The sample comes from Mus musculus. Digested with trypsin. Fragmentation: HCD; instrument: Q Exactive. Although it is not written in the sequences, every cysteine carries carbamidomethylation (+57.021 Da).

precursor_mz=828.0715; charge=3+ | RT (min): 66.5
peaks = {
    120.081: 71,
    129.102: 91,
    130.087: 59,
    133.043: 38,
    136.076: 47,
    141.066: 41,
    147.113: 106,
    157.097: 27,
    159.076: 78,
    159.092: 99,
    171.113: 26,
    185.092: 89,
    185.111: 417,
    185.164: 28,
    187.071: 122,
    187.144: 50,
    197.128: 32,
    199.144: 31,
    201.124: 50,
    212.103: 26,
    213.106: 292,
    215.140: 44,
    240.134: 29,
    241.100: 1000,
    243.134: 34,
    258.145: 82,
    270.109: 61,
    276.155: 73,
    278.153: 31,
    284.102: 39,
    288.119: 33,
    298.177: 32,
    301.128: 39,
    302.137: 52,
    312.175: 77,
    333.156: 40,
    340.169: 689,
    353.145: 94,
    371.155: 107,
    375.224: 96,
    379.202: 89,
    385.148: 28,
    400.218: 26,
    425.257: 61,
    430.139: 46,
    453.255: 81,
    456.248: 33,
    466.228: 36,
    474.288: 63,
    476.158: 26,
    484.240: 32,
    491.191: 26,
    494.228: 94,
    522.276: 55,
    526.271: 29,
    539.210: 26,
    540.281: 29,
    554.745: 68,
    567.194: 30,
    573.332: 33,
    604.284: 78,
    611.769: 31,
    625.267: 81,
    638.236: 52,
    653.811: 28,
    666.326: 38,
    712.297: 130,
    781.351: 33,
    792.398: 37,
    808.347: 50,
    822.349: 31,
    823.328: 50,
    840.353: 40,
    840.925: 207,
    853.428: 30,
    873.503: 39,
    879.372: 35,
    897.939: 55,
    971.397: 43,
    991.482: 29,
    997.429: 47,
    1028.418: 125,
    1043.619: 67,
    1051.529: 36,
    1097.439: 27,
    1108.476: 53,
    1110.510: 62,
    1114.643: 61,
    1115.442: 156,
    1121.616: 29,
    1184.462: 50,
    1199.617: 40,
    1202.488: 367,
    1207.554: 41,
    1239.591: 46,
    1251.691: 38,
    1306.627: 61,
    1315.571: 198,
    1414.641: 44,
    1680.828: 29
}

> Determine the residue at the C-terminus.
Lysine, K.

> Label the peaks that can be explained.
129.102 [y1-H2O], 130.087 [y1-NH3], 133.043 [imm. C(cam)], 147.113 [y1], 159.076 [a2], 159.092 [imm. W], 187.071 [b2], 258.145 [y2-H2O], 270.109 [b3-H2O], 276.155 [y2], 288.119 [b3], 371.155 [b4-H2O], 375.224 [y3], 474.288 [y4], 484.240 [b5-H2O], 792.398 [y15++], 840.925 [y16++], 873.503 [y8], 897.939 [y17++], 1043.619 [y10], 1114.643 [y11], 1251.691 [y12], 1680.828 [y16]

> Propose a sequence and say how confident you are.
GETTLWNPGCDHAGIATQVVVEK, confident

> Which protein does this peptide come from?
Valine--tRNA ligase (Vars1, Q9Z1Q9), residues 371 to 393.

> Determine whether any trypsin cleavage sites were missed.
No.

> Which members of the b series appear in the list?
b2 and b3.

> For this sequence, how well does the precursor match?
The error is -1.3 ppm, given a calculated m/z of 828.0726.